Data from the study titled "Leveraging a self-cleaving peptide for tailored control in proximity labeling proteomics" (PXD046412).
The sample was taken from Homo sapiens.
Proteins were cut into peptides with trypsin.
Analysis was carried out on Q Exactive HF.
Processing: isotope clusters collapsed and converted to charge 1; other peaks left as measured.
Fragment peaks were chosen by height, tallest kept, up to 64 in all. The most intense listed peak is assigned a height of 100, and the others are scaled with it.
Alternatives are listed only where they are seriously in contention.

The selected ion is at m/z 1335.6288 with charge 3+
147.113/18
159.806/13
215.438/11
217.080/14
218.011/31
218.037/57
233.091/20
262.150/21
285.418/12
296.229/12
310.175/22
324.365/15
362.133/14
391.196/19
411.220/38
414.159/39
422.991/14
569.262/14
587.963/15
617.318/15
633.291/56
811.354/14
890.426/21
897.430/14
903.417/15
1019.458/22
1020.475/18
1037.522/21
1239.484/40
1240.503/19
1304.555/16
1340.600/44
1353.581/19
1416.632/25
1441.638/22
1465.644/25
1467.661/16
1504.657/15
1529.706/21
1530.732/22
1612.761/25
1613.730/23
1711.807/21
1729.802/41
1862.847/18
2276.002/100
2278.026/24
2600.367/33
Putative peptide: YSEPLEEHGNFLITVPGGSDGPSGVLIC[Cysteinyl]SENYITYK
How sure: 35%
Annotated peaks:
147.113	y1
310.175	y2
411.220	y3
1239.484	y9
1465.644	y11
903.417	y15^2+
1862.847	y16
2276.002	y21
1416.632	b12
1529.706	b13
1729.802	b15
233.091	b2-H2O
362.133	b3-H2O
1612.761	b14-H2O
1613.730	b14-NH3
1711.807	b15-H2O
391.196	NYI internal
414.159	PGGSD internal